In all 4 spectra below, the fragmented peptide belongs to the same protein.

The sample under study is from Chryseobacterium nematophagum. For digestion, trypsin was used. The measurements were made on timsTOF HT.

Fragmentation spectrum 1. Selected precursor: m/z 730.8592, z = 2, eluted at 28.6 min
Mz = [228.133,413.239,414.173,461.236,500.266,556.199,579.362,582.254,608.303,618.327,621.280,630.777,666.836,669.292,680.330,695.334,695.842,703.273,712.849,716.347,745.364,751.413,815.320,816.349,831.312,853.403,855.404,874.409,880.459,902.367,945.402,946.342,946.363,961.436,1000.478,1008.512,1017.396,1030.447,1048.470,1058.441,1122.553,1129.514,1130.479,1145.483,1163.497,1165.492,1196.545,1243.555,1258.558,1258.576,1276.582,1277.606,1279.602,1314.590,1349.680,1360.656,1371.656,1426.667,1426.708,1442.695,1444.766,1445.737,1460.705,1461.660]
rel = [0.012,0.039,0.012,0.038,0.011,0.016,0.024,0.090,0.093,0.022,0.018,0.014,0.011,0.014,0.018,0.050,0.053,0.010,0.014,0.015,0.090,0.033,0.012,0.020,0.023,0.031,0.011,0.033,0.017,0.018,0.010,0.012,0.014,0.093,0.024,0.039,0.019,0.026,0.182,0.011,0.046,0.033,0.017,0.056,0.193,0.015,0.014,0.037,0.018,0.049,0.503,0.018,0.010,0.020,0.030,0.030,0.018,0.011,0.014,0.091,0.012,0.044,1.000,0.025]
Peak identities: 413.239 [b4+], 461.236 [y4+], 500.266 [b5+], 582.254 [y10++], 608.303 [y5+], 695.334 [y12++], 695.842 [y12++ isotope], 716.347 [b7+], 745.364 [y6+], 853.403 [b8+], 874.409 [y7+], 961.436 [y8+], 1000.478 [b9+], 1030.447 [y9-H2O+], 1048.470 [y9+], 1129.514 [b10+], 1145.483 [y10-H2O+], 1163.497 [y10+], 1243.555 [b11+], 1258.576 [y11-H2O+], 1276.582 [y11+], 1314.590 [b12+], 1371.656 [y12-H2O+], 1460.705 [prec+]
Assignment: ALLDSSEHFENAK
Certainty: secure
Runners-up: none in contention

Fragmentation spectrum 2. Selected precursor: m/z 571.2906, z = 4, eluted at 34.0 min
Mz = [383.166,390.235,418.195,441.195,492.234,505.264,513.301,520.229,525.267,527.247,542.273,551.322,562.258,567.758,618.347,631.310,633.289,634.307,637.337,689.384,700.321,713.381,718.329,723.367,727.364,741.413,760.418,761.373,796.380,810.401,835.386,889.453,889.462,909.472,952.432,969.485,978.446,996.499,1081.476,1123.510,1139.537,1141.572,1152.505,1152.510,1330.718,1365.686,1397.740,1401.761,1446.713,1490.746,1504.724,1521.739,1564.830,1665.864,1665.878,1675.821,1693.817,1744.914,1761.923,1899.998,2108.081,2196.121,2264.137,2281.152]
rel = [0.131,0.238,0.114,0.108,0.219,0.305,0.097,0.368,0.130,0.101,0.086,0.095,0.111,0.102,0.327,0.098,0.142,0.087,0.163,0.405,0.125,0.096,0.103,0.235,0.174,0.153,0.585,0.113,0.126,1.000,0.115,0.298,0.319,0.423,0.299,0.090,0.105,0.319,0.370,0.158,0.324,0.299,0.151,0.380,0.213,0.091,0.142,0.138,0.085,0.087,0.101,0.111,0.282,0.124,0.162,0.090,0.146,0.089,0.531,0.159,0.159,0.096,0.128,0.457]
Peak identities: 383.166 [b4+], 390.235 [y4+], 441.195 [b8++], 492.234 [a5+], 505.264 [y5+], 520.229 [b5+], 567.758 [b11-H2O++], 618.347 [y6+], 633.289 [b12++], 689.384 [y7+], 700.321 [b7-H2O+], 718.329 [b7+], 760.418 [y8+], 889.453 [b17++], 889.462 [y9+], 952.432 [b9+], 1081.476 [b10+], 1141.572 [prec++], 1152.505 [b11+], 1330.718 [y13+], 1401.761 [y14+], 1504.724 [b14-H2O+], 1564.830 [y15+], 1665.864 [y16+], 1744.914 [y17-H2O+], 1899.998 [y18+], 2108.081 [y20+]
Assignment: SSHAHPTYAEAIKEAALDATAK
Certainty: secure
Runners-up: none in contention

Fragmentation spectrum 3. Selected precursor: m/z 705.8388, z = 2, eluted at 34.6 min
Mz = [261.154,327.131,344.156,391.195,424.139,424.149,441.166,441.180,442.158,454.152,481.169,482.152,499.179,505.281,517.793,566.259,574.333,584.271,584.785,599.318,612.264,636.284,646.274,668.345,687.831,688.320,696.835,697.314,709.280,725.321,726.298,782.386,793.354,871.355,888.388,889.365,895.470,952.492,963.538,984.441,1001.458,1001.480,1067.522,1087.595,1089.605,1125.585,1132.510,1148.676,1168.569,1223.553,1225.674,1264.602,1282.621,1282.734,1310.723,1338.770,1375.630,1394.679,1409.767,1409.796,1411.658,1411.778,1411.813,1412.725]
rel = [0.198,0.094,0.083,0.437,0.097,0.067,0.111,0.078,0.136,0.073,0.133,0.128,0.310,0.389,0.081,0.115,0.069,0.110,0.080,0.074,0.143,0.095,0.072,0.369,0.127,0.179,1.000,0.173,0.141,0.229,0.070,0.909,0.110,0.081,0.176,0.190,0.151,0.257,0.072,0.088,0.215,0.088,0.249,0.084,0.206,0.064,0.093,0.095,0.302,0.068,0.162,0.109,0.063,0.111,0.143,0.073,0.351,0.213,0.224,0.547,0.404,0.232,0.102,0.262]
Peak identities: 261.154 [y2+], 327.131 [b3-NH3+], 344.156 [b3+], 391.195 [internal INY], 441.166 [b4-H2O+], 442.158 [b4-NH3+], 499.179 [b5-NH3+], 505.281 [y4+], 584.785 [y10++], 612.264 [b6-NH3+], 668.345 [y5+], 696.835 [prec-H2O++], 697.314 [prec-NH3++], 725.321 [b7-H2O+], 726.298 [b7-NH3+], 782.386 [y6+], 888.388 [b8-H2O+], 889.365 [b8-NH3+], 895.470 [y7+], 952.492 [y8+], 1001.458 [b9-H2O+], 1067.522 [y9+], 1132.510 [b10-H2O+], 1168.569 [y10+], 1264.602 [y11-H2O+], 1282.621 [y11+]
Assignment: QNTDGINYLMNK
Certainty: secure
Runners-up: none in contention

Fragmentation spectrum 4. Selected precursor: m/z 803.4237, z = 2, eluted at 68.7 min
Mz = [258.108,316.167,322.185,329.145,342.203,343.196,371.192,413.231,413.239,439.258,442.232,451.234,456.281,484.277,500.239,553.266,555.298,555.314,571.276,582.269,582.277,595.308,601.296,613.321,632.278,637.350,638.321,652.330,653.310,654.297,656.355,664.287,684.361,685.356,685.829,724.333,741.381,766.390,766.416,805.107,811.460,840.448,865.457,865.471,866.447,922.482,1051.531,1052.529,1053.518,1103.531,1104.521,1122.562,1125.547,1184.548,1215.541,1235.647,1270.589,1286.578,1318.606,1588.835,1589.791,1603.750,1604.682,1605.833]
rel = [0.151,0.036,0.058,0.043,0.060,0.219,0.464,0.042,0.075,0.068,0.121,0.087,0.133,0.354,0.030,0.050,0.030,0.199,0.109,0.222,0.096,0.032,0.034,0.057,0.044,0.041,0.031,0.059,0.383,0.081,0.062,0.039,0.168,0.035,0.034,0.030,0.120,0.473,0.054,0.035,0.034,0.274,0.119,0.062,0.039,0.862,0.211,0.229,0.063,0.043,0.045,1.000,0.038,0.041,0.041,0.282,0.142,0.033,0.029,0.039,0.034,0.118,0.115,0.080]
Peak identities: 258.108 [b3+], 316.167 [internal IAM], 322.185 [y2+], 342.203 [internal DLI], 343.196 [a4+], 371.192 [b4+], 413.239 [internal ADLI], 451.234 [y3+], 456.281 [a5+], 484.277 [b5+], 553.266 [y10-NH3++], 555.314 [b6+], 582.269 [y4+], 653.310 [y5+], 684.361 [b7+], 741.381 [b8+], 766.390 [y6+], 840.448 [b9+], 865.457 [y7+], 922.482 [y8+], 1051.531 [y9+], 1052.529 [y9+ isotope], 1122.562 [y10+], 1235.647 [y11+], 1605.833 [prec+]
Assignment: AADLIAEGVIAMEFR
Certainty: secure
Runners-up: none in contention

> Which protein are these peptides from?
Dihydrolipoyl dehydrogenase (lpdA, A0A3M7TIV1).

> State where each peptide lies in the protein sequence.
ALLDSSEHFENAK (52-64), QNTDGINYLMNK (94-105), AADLIAEGVIAMEFR (418-432), SSHAHPTYAEAIKEAALDATAK (441-462).

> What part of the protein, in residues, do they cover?
13% of the sequence (62 out of 467 residues).